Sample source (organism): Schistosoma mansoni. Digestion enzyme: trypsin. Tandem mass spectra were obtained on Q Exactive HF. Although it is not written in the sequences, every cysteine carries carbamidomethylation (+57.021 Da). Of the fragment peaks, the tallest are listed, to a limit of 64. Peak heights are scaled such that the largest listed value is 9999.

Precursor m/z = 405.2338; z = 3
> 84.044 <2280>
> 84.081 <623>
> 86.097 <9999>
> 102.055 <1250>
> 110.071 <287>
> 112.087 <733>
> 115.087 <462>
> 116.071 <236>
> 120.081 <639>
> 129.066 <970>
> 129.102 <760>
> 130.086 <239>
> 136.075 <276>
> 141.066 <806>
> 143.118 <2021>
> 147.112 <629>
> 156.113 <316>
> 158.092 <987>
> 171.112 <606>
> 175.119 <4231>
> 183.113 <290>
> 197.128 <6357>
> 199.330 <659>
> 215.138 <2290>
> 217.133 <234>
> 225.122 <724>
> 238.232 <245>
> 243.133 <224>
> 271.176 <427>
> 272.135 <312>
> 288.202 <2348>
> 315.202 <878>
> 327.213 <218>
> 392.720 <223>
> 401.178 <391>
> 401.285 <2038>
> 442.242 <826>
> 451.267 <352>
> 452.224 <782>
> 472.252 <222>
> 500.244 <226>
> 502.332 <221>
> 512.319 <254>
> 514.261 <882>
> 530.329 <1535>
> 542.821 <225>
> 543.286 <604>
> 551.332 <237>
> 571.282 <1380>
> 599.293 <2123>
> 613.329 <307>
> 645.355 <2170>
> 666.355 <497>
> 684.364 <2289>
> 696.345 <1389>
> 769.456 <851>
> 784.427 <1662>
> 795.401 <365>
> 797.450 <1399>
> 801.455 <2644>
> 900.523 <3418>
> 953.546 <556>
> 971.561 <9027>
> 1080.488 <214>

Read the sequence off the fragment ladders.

Neutral mass 1212.680 Da (precursor m/z 405.2338, 3+).

y series | from C-terminus | start H2O + H+ (19.018):
y1 175.119: +156.101 = R
y2 288.202: +113.083 = L/I
y3 401.285: +113.083 = L/I
y4 530.329: +129.044 = E
y5 645.355: +115.026 = D
y6 801.455: +156.100 = R
y7 900.523: +99.068 = V
y8 971.561: +71.038 = A
The gap from the last y ion to the whole peptide (MH+) is 242.13, which corresponds to a gap, perhaps E + L/I, or K + N

b ladder, starting at 1.007 for a proton, read from the N-terminus:
b2 243.133: +242.126 = a gap, perhaps E + L/I, or K + N
b? 684.364: +441.231 = a gap, left open

Combined: (242.126 Da)AVRDELLR. These steps give only the mass of each gap. Leu and Ile weigh the same, so both are written L.

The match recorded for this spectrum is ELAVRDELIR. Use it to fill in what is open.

EL weighs 242.127, for the gap of 242.126.
Calculated mass 1212.683 Da; observed 1212.680 Da.

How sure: 0.99
Ion assignments: 175.119 [y_1], 288.202 [y_2], 401.285 [y_3], 530.329 [y_4], 645.355 [y_5], 801.455 [y_6], 900.523 [y_7], 971.561 [y_8], 542.821 [y_9^2], 243.133 [b_2], 684.364 [b_6], 158.092 [y_1-17], 271.176 [y_2-17], 512.319 [y_4-18], 784.427 [y_6-17], 392.720 [y_6-17^2], 953.546 [y_8-18], 225.122 [b_2-18], 551.332 [b_5-18], 666.355 [b_6-18], 795.401 [b_7-18], 102.055 [a_1], 215.138 [a_2], 143.118 [int AV-28], 171.112 [int AV], 272.135 [int RD], 327.213 [int AVR], 401.178 [int RDE], 442.242 [int AVRD], 500.244 [int VRDE], 514.261 [int RDEL], 84.044 [E-18 immonium], 86.097 [L/I immonium], 112.087 [R-17 immonium]